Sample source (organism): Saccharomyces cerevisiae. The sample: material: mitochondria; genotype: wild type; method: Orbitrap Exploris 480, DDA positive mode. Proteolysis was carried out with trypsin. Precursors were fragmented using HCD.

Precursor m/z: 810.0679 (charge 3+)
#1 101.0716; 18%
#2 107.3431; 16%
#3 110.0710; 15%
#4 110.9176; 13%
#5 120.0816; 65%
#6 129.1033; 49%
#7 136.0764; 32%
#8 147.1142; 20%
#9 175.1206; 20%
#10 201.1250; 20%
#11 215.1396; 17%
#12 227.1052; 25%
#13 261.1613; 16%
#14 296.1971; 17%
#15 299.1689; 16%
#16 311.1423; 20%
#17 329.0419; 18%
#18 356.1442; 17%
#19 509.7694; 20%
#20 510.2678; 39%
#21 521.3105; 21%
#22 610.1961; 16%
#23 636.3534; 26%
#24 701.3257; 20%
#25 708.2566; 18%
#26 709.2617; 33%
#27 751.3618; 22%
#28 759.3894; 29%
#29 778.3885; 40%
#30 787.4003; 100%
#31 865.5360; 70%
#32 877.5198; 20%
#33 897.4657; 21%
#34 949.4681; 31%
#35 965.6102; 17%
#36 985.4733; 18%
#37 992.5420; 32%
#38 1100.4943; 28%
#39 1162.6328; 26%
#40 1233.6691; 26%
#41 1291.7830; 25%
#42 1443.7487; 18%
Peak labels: imm. F (120.0816), y1-H2O (129.1033), y1 (147.1142), a2 (215.1396), y4^2+ (261.1613), y4 (521.3105), y12^2+ (701.3257), y6 (751.3618), y8 (985.4733), y9 (1100.4943), b13 (1443.7487)
Possible identities: {"IEKETLPESTSLDSFN[Deamidated]DFLNK": "80%", "another sequence or form": "20%"}
Precursor neutral mass: 2427.182 Da